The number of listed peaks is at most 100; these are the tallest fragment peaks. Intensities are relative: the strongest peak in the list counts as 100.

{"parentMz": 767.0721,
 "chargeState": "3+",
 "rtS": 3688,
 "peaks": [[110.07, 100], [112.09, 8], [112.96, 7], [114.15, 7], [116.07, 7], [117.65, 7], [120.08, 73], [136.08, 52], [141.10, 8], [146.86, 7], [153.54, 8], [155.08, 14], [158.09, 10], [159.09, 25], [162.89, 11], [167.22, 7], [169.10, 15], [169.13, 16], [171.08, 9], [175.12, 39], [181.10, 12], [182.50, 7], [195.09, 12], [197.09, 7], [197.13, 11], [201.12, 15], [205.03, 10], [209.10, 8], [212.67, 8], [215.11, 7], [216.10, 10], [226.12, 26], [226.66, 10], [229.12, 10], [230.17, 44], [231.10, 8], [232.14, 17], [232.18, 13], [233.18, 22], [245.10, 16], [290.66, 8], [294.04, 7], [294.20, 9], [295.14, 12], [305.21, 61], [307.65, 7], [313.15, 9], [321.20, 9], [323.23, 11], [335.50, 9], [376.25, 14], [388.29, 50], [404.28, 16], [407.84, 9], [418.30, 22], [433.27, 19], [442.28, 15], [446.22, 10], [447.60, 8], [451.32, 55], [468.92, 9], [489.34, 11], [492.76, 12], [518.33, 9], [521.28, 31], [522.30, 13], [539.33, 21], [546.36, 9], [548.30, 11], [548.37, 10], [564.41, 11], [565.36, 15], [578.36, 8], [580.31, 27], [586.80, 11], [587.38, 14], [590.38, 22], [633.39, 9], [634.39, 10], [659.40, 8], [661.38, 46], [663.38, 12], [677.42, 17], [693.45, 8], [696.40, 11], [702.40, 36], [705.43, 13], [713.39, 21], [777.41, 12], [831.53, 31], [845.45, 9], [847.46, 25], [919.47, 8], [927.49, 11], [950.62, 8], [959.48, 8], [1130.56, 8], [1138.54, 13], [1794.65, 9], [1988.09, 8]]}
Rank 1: (tmtpro)-DAGLWHGMFANVMNK(tmtpro)
Conf.: very high, 98%
Mods: a TMTpro tag on the N-terminus and a TMTpro tag on K15; Precursor error: +2.0 ppm; Cleavages seen: 9 of 14; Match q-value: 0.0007
Peak annotations: [(451.32, "y1"), (565.36, "y2"), (696.40, "y3"), (548.30, "b3"), (661.38, "b4"), (847.46, "b5"), (492.76, "b6++"), (521.28, "b7++"), (586.80, "b8++"), (633.39, "a4"), (110.07, "imm H"), (120.08, "imm F"), (159.09, "imm W"), (305.21, "intact tag")]

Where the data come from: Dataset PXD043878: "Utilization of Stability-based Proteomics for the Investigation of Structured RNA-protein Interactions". Organism(s): Homo sapiens. Conditions of this sample: strain: LNCaP; material: nuclear lysate. The digest was prepared with trypsin. Measured on Orbitrap Exploris 480 (HCD).